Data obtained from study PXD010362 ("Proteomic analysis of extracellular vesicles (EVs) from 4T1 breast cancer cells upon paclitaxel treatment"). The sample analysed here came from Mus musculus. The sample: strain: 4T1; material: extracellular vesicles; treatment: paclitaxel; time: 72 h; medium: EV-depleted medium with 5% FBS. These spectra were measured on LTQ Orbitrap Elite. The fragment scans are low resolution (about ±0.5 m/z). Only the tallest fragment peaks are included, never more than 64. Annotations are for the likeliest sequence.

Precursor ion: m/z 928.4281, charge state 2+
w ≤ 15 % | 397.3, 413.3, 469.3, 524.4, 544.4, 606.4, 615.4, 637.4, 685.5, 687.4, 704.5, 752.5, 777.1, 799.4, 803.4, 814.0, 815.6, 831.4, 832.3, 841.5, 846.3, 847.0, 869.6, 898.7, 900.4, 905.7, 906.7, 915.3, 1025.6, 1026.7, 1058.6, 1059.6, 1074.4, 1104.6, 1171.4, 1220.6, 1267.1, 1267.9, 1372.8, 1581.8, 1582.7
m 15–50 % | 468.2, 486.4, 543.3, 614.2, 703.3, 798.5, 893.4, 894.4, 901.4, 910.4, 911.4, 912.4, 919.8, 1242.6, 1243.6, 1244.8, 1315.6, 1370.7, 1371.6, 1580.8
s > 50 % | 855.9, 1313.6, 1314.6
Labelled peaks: 543.3: y5; 614.2: y6; 1104.6: y10; 524.4: b5; 637.4: b6; 752.5: b7; 1242.6: b11; 1313.6: b12; 1370.7: b13; 1580.8: b15; 855.9: b16^2; 468.2: y4-H2O; 894.4: b8-H2O; 544.4: y5+i; 615.4: y6+i; 1243.6: b11+i; 1314.6: b12+i; 1371.6: b13+i; 1581.8: b15+i
Best candidate: AIHMALDC(cam)C(cam)GIAGPLEQ
How sure: 99%
Modified residues: carbamidomethylation on C8 and carbamidomethylation on C9
Matched intensity: 49%
Taxon: Mus musculus
Neutral mass: 1854.842 Da